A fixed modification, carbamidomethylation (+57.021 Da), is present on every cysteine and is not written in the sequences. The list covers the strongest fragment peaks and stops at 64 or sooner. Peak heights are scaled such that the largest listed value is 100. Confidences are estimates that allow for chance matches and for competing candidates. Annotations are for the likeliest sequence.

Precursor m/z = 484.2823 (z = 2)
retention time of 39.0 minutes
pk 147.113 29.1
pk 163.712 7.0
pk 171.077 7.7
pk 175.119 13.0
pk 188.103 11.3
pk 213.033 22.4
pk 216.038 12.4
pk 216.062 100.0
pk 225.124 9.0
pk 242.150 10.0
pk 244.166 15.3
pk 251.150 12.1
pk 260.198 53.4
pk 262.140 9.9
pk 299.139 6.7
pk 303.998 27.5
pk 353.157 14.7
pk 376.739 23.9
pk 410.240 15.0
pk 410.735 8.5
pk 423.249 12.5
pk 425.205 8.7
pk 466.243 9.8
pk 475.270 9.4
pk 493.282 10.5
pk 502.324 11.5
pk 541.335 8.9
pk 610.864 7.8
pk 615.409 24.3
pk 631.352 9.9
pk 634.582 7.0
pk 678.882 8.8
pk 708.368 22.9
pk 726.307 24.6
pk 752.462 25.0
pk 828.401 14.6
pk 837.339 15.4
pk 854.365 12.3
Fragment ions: 147.113 -> y1, 188.103 -> a2, 260.198 -> y2, 353.157 -> b3, 376.739 -> y6^2, 466.243 -> b4, 502.324 -> y4, 615.409 -> y5, 708.368 -> b6, 752.462 -> y6
Ranking:
1) NTHLLELK: confident
Elemental formula: C43H74N12O13; Backbone bonds with an ion: 5 of 7; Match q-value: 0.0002; Precursor neutral mass: 966.550 Da; Stretches of unproven order: N1-T2, L5-E6

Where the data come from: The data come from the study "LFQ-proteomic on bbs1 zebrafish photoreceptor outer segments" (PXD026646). Organism(s): Danio rerio. Sample details: material: photoreceptor outer segments (retina); genotype: bbs1 knockout; time: adult, 5 months; extract: sucrose gradient enriched outer segments. Proteins were proteolysed with trypsin. The spectra come from Q Exactive HF, and fragmentation was by HCD.